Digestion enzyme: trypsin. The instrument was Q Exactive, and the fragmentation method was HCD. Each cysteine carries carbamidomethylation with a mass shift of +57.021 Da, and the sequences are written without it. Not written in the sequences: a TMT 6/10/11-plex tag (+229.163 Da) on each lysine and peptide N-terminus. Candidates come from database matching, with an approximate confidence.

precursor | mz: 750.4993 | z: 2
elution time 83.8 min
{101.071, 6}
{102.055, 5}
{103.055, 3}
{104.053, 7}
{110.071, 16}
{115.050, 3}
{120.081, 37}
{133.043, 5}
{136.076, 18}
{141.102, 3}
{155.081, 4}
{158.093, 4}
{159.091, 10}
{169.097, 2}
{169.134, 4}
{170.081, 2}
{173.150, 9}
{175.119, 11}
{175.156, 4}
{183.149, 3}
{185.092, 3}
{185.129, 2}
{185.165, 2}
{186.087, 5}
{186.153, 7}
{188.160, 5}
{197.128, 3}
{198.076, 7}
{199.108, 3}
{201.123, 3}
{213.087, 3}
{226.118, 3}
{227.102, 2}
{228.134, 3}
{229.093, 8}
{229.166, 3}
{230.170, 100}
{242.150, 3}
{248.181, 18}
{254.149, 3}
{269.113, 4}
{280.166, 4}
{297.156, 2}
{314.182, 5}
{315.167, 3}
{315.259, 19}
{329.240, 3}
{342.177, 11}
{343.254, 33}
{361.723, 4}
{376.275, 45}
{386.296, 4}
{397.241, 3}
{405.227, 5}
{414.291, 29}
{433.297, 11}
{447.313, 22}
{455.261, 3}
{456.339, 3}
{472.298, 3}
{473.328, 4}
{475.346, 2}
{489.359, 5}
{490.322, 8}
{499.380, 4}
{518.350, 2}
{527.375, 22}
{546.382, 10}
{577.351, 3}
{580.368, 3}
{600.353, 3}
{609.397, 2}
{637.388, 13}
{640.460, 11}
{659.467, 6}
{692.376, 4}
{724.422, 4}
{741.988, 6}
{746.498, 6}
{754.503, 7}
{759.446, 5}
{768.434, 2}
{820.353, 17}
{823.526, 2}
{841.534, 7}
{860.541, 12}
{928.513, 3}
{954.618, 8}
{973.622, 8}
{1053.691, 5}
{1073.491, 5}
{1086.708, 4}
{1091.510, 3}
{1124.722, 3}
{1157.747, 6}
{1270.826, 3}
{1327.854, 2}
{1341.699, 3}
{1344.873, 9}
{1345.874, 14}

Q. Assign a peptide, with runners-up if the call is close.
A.
1. LALLNSLVAK (99%)

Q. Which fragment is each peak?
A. 230.17 -> tag ion, 376.28 -> y1, 343.25 -> b1, 414.29 -> b2, 527.38 -> b3, 447.31 -> y2, 315.26 -> a1, 860.54 -> y6, 640.46 -> b4, 546.38 -> y3, 954.62 -> b7, 973.62 -> y7, 754.50 -> b5, 841.53 -> b6, 659.47 -> y4, 746.50 -> y5, 1157.75 -> y9, 741.99 -> p-NH3++, 1053.69 -> b8, 386.30 -> a2, 1086.71 -> y8, 499.38 -> a3, 315.17 -> LNS internal, 1124.72 -> b9, 297.16 -> LNS-H2O internal, 823.53 -> b6-H2O

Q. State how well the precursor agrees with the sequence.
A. -0.8 ppm, based on a calculated m/z of 750.4999.

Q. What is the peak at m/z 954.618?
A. m/z 954.618, ion b7, the first 7 residues (LALLNSL), charge 1+.

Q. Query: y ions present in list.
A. y1, y2, y3, y4, y5, y6, y7, y8 and y9.